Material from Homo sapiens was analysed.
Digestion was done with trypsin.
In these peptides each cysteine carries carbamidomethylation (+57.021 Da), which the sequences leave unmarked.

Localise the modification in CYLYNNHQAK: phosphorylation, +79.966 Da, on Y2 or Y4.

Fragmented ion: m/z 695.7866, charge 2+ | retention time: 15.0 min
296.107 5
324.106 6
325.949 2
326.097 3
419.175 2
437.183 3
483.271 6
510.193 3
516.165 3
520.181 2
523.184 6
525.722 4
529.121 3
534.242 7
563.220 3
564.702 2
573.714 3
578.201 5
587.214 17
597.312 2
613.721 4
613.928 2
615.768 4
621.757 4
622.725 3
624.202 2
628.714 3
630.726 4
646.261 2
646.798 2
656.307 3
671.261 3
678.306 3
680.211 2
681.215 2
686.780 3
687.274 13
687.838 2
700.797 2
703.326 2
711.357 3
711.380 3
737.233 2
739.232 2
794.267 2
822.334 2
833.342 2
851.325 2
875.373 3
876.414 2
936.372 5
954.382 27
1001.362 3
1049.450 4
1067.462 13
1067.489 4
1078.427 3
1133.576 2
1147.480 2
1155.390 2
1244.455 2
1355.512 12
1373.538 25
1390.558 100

Checked against y8++ at 534.242, y7 at 954.382 and y8 at 1067.462: Y4 fits, no fit for Y2. The answer is Y4, corresponding to CYLY(ph)NNHQAK.

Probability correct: 0.99
Assignments: 483.271 is y4; 597.312 is y5; 711.357 is y6; 954.382 is y7; 1067.462 is y8; 534.242 is y8++; 615.768 is y9++; 324.106 is b2; 437.183 is b3; 680.211 is b4; 794.267 is b5; 523.184 is b7++; 587.214 is b8++; 1244.455 is b9; 622.725 is b9++; 525.722 is y8-NH3++; 419.175 is b3-H2O; 1155.390 is b8-H2O; 578.201 is b8-H2O++; 613.721 is b9-H2O++; 296.107 is a2; 646.798 is prec-H3PO4++; 686.780 is prec-H2O++; 687.274 is prec-NH3++; 1390.558 is prec; 520.181 is internal YLY(ph)